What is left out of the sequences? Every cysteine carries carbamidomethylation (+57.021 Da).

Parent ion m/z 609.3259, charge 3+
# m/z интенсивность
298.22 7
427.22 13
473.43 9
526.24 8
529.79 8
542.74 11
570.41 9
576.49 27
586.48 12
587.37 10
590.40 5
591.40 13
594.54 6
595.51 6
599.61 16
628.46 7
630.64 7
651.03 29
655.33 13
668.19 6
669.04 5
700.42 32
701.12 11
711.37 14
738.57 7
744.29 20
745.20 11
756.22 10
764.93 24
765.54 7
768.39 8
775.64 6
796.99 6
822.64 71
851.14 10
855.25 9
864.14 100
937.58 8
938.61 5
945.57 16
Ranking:
1. (+26.02)-VGDEVEIIGLQEENKK (confidence 85%)
Monoisotopic mass: 1824.9469 Da; Bond coverage: 9 of 15; Protein match: Elongation factor Tu (tuf, P33166); Location: 240-255; Observed mass: 1824.956 Da
Fragment annotation:
  298.22 b_3
  427.22 b_4
  473.43 y_8 2+
  526.24 b_5
  529.79 y_9 2+
  586.48 y_10 2+
  590.40 b_11 2+
  651.03 y_11 2+
  655.33 b_6
  700.42 y_12 2+
  764.93 y_13 2+
  768.39 b_7
  822.64 y_14 2+
  851.14 y_15 2+
  945.57 y_8

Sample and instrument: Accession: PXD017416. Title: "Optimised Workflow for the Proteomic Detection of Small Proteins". Derived from Bacillus subtilis subsp. subtilis str. 168. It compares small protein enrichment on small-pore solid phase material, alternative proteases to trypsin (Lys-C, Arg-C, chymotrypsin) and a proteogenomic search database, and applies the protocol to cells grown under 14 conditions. Sample conditions: strain: 168 trp+; material: cells (intracellular proteins); extract: Lys-C digest; method: LTQ Orbitrap Elite, CID. The peptides come from proteins digested with trypsin. Ions fragmented via CID. Fragment tolerance: 0.5 m/z.